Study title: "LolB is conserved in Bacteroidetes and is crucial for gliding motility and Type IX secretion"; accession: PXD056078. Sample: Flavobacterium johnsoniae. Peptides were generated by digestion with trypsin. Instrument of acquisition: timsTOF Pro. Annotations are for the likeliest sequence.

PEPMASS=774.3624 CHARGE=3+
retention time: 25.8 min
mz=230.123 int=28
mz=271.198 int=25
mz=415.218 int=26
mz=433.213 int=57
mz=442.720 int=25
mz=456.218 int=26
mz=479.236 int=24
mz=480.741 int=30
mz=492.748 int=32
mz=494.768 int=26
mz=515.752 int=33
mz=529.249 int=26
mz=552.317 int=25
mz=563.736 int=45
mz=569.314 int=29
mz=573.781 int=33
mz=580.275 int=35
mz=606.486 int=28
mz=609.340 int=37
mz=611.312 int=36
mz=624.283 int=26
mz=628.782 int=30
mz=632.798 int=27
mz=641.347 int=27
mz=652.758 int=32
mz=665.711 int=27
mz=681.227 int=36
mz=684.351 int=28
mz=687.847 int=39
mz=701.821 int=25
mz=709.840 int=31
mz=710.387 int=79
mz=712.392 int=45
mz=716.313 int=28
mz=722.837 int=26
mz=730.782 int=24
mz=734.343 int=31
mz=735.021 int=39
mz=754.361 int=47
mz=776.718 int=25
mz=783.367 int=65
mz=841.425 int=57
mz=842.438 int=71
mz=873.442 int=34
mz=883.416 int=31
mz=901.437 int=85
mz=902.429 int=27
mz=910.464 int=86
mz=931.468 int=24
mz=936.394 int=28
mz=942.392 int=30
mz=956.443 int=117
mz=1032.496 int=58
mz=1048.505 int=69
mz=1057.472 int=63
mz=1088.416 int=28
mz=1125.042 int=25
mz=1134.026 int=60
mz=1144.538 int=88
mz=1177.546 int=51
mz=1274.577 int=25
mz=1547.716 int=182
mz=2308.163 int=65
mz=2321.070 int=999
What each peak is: {"y4": 552.317, "y5 +G": 609.340, "y6 +T": 710.387, "y7 +M": 841.425, "y8 +D": 956.443, "y9 2+ +T": 529.249, "y10 +S": 1144.538, "b9": 901.437, "b10 +F": 1048.505, "b11 +E": 1177.546, "b12 2+ +S": 632.798, "y11-NH3 2+": 628.782, "y12-H2O 2+": 701.821, "b8-NH3": 783.367, "b9-H2O": 883.416, "b10-H2O 2+": 515.752, "b11-H2O 2+": 580.275, "b12-NH3 2+": 624.283, "a9": 873.442, "precursor": 2321.070}
Ranked matches:
- RIDAGEASTFESTDMTGYK(cam)GK (0.35)